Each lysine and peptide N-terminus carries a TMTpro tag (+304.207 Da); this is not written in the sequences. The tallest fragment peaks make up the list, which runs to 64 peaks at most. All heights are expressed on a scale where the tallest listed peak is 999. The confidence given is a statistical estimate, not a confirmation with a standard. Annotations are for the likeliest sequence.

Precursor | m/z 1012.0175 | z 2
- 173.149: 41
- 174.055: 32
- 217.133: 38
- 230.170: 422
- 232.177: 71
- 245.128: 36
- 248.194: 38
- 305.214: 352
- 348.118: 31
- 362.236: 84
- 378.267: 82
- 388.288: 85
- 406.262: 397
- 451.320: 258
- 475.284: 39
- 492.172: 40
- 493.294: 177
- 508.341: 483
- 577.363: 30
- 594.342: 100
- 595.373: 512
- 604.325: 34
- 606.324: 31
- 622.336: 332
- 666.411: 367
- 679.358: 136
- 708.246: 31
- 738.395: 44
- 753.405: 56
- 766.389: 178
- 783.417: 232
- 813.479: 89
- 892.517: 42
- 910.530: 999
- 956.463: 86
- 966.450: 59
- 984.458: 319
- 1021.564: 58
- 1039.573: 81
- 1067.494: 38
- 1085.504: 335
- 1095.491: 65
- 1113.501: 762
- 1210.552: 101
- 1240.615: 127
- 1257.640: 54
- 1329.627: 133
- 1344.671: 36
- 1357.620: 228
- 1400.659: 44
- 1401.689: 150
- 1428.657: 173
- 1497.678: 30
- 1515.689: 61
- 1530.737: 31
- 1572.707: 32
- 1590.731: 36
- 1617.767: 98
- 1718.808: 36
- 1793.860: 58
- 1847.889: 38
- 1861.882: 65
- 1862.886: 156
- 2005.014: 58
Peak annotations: y(1) at 451.320 | y(2) at 508.341 | y(3) at 595.373 | y(4) at 666.411 | y(5) at 813.479 | y(6) at 910.530 | y(7) at 1039.573 | y(8) at 1257.640 | y(9) at 1344.671 | y(10) at 1401.689 | y(11) at 1530.737 | y(12) at 1617.767 | b(1) at 406.262 | b(2) at 493.294 | b(3) at 622.336 | b(4) at 679.358 | b(5) at 766.389 | b(6) at 984.458 | b(7) at 1113.501 | b(8) at 1210.552 | b(9) at 1357.620 | b(10) at 1428.657 | b(11) at 1515.689 | b(12) at 1572.707 | y(3)-H2O at 577.363 | y(6)-H2O at 892.517 | y(7)-H2O at 1021.564 | y(8)-NH3 at 1240.615 | b(2)-H2O at 475.284 | b(3)-H2O at 604.325 | b(6)-H2O at 966.450 | b(7)-H2O at 1095.491 | b(11)-H2O at 1497.678 | a(1) at 378.267 | a(3) at 594.342 | a(5) at 738.395 | a(6) at 956.463 | a(7) at 1085.504 | a(9) at 1329.627 | a(10) at 1400.659 | int. PF-CO at 217.133 | int. PF at 245.128 | int. W[Dioxidation]E at 348.118 | int. EGSW[Dioxidation] at 492.172 | cleaved tag at 305.214
ID: TSEGSW[Dioxidation]EPFASGK [0.90]
Mass error: +0.7 ppm; Taxon: Mus musculus; Measured neutral mass: 2022.020 Da; Residues the ladder does not order: none

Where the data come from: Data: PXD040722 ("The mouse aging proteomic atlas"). The sample was prepared from Mus musculus. Sample details: strain: C57BL/6J; genotype: wild type; mixed in run: ages 6, 15, 24 and 30 months. Proteins were cut into peptides with trypsin. Mass spectrometer used: Orbitrap Fusion Lumos.